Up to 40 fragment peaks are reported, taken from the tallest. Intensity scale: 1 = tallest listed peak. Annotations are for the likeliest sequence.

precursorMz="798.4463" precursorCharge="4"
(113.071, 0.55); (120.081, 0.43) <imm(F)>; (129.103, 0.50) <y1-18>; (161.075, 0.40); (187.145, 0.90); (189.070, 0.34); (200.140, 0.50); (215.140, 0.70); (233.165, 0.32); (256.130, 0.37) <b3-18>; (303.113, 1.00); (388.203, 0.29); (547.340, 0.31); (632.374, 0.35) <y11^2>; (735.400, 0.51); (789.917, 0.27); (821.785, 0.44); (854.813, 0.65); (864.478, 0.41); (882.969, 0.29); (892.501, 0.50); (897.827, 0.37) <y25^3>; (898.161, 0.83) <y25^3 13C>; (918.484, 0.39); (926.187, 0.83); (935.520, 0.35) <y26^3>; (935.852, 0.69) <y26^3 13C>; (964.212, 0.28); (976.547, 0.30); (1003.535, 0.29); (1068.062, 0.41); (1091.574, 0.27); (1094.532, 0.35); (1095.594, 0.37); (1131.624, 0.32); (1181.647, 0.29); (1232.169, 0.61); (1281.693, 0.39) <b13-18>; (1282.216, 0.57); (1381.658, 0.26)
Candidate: ATTILTAVADDVKAEDIVTPGHIFPLRAQK, 0.60
Measured neutral mass: 3189.756 Da

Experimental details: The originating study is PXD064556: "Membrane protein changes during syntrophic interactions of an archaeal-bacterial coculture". Organisms in this study: Nitratidesulfovibrio vulgaris str. Hildenborough and Methanococcus maripaludis S2. Experimental condition: material: whole cells; medium: CCMA medium, anaerobic, 37 °C; time: stationary phase. Digestion: trypsin. The peptide ions were fragmented by HCD; the mass spectrometer was Orbitrap Exploris 480.